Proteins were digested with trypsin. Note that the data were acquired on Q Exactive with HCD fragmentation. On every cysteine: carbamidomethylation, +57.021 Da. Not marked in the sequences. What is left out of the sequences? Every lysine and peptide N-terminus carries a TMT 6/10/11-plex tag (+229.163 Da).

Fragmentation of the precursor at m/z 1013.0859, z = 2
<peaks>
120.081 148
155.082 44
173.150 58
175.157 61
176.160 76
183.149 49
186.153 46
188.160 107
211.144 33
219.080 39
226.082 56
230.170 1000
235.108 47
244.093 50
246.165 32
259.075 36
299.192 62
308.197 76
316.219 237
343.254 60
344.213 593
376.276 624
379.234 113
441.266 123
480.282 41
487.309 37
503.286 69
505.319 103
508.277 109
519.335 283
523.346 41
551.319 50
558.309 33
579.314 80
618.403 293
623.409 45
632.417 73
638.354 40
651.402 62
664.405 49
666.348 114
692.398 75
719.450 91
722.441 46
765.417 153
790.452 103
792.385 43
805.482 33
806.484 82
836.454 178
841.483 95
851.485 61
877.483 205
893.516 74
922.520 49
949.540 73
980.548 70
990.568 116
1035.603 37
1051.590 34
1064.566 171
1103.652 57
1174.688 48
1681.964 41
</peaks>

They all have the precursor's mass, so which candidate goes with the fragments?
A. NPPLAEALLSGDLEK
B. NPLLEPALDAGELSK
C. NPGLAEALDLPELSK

Answer: A (NPPLAEALLSGDLEK).

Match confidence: near certain, 99%
Matched peaks: 183.149: int(PL-CO) | 211.144: int(PL) | 230.170: tag ion | 308.197: int(PPL) | 316.219: a1 | 344.213: b1 | 376.276: y1 | 379.234: int(PPLA) | 441.266: b2 | 487.309: y2-H2O | 505.319: y2 | 508.277: int(PPLAE) | 579.314: int(PPLAEA) | 618.403: y3 | 623.409: a4 | 651.402: b4 | 722.441: b5 | 790.452: y5 | 841.483: y14++ | 851.485: b6 | 877.483: y6 | 922.520: b7 | 990.568: y7 | 1035.603: b8 | 1103.652: y8 | 1174.688: y9 | 1681.964: y14